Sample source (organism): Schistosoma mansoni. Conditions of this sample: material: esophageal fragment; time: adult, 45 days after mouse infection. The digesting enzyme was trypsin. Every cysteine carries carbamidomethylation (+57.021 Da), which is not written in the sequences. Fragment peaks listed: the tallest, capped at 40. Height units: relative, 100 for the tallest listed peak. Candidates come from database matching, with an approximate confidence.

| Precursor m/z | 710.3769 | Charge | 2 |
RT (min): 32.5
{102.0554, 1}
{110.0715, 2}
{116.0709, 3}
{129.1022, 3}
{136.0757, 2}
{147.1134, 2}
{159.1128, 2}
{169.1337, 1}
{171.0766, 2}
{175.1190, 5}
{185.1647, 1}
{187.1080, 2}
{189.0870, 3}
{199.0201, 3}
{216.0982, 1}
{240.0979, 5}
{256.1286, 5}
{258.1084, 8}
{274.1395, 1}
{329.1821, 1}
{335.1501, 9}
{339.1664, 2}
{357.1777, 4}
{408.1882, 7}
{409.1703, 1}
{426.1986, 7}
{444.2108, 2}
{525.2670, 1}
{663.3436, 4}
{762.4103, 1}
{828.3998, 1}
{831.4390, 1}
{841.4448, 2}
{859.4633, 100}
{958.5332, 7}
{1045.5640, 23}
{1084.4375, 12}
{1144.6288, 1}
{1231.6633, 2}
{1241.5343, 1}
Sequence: STSVSVPVSQATTR
Assignment confidence: 0.99
Molecular formula: C58H102N18O23
Calculated monoisotopic mass: 1418.7365 Da
Precursor mass error: +1.9 ppm
Share of listed intensity explained: 72%
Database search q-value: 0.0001
Protein: Cytochrome c oxidase assembly protein COX15-like protein (A0A5K4FC44)
Residues the ladder does not order: S1-T2, S9-T13
Marked peaks: 159.1128 [int. SV-CO], 171.0766 [b2-H2O], 175.1190 [y1], 187.1080 [int. SV], 189.0870 [b2], 216.0982 [int. SQ], 256.1286 [int. SVS-H2O], 258.1084 [b3-H2O], 274.1395 [int. SVS], 357.1777 [b4-H2O], 444.2108 [b5-H2O], 663.3436 [y6], 762.4103 [y7], 841.4448 [y8-H2O], 859.4633 [y8], 958.5332 [y9], 1045.5640 [y10], 1144.6288 [y11], 1231.6633 [y12]